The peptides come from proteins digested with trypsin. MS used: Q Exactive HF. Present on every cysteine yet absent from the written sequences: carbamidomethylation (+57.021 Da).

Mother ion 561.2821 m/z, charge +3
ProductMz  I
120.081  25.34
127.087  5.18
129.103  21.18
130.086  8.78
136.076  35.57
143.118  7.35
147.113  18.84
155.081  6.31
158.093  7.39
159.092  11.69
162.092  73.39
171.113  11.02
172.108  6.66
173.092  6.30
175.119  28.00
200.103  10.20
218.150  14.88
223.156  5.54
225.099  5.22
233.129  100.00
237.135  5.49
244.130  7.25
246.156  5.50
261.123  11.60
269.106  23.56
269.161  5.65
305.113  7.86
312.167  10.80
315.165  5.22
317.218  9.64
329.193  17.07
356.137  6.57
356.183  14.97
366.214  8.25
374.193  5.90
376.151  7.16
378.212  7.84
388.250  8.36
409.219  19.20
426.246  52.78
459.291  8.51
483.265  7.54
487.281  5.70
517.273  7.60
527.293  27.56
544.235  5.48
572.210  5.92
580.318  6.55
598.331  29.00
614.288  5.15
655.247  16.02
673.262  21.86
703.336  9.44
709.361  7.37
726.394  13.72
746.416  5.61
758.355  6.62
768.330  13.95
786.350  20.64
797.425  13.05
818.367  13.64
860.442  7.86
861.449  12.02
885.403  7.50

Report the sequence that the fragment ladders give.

Taking the precursor at m/z 561.2821 with its charge of 3+, we get a neutral mass of 1680.824 Da.

y series read C-terminus first; origin at water plus a proton (19.018):
y1 175.119: +156.101 = R
y3 329.193: +154.074 = perhaps G + P (order unknown)
y4 426.246: +97.053 = P
y5 527.293: +101.047 = T
y6 598.331: +71.038 = A
y7 726.394: +128.063 = Q
y8 797.425: +71.031 = A
How far from the last y ion to MH+? 884.41 = a gap (residues unknown)

Reading from the N-terminal end, the b series starts at a proton (1.007):
b2 269.106: +268.099 = perhaps H + M (order unknown)
b3 356.137: +87.031 = S
b5 572.210: +216.073 = perhaps D + T, or E + S (order unknown)
b6 673.262: +101.052 = T
b7 786.350: +113.088 = L/I
b8 885.403: +99.053 = V

What the steps support is {268.099}S{216.073}TLVAQATP{154.074}R; they leave the rest open. I and L are not distinguished.

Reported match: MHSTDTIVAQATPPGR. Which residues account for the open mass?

268.099 = MH (calculated 268.099)
216.073 = TD (calculated 216.075)
154.074 = PG (calculated 154.074)
Calculated mass 1680.825 Da; observed 1680.824 Da.

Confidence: very high, 99%
Peaks accounted for: y1-17 at 158.093; y1 at 175.119; b2 at 269.106; y3-17 at 312.167; y3 at 329.193; b3 at 356.137; y4-17 at 409.219; y4 at 426.246; y5 at 527.293; b5 at 572.210; y6-18 at 580.318; y6 at 598.331; b6-18 at 655.247; b6 at 673.262; y7-17 at 709.361; y7 at 726.394; a7 at 758.355; b7-18 at 768.330; b7 at 786.350; y8 at 797.425; b8 at 885.403